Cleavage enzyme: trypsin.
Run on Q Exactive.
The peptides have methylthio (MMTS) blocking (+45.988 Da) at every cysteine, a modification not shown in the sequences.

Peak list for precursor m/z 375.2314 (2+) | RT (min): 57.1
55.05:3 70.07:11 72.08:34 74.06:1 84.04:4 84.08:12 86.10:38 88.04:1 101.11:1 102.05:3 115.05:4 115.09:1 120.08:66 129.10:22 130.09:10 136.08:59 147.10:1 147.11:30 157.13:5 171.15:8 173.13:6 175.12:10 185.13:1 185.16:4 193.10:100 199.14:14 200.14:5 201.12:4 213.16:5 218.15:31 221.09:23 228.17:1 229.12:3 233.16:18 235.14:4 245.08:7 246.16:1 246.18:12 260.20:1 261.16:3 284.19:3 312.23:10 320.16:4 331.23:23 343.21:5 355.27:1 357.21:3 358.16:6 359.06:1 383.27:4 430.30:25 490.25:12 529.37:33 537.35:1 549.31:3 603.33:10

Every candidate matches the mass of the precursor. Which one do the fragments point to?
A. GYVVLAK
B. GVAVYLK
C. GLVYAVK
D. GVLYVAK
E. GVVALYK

Choice A, GYVVLAK.

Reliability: 0.99
Fragment annotation:
y1: 147.11
y2: 218.15
y3: 331.23
y4: 430.30
y5: 529.37
b2: 221.09
b3: 320.16
y1-H2O: 129.10
y1-NH3: 130.09
y2-H2O: 200.14
y2-NH3: 201.12
a2: 193.10
internal LA-CO: 157.13
internal VV-CO: 171.15
internal LA: 185.13
internal VL-CO: 185.16
internal VV: 199.14
internal VL: 213.16
internal VLA: 284.19
internal VVL: 312.23
internal VVLA: 383.27
V immonium: 72.08
K-NH3 immonium: 84.08
L/I immonium: 86.10
K immonium: 101.11
Y immonium: 136.08